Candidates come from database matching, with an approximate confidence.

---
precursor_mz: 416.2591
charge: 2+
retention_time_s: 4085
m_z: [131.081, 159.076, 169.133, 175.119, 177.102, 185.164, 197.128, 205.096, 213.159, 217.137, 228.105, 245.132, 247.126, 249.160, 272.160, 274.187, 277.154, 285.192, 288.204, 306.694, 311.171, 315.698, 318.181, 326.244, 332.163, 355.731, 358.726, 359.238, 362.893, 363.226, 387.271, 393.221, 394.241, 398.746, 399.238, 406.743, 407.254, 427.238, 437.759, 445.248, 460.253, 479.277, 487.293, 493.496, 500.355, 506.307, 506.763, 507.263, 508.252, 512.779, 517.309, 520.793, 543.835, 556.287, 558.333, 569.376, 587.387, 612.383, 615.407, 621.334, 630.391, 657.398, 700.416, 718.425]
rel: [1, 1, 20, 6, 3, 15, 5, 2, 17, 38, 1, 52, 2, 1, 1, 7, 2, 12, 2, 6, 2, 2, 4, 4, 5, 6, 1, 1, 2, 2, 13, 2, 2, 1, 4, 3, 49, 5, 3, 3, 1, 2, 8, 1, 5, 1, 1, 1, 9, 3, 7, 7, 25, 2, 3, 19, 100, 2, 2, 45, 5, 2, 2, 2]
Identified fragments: 175.119 = y1 | 274.187 = y2 | 387.271 = y3 | 500.355 = y4 | 587.387 = y5 | 718.425 = y6 | 245.132 = b2 | 332.163 = b3 | 445.248 = b4 | 558.333 = b5 | 657.398 = b6 | 569.376 = y5-H2O | 285.192 = y5-H2O++ | 700.416 = y6-H2O | 427.238 = b4-H2O | 217.137 = a2 | 407.254 = p-H2O++ | 185.164 = int. LV-CO | 213.159 = int. LV | 326.244 = int. ILV
Rank 1: LMSILVR
Posterior probability: 0.99
Other contenders: none
Molecular formula: C37H70N10O9S
Monoisotopic mass: 830.5048 Da
Backbone bonds with an ion: 6 of 6
Stretches of unproven order: none

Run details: Experimental condition: organism: acid mine drainage microbial community; material: biofilm; time: time point 0; setting: laboratory bioreactor, 40 °C, aerobic. Cleaved with trypsin. Instrument used: LTQ Orbitrap Velos. Fragmentation used: CID.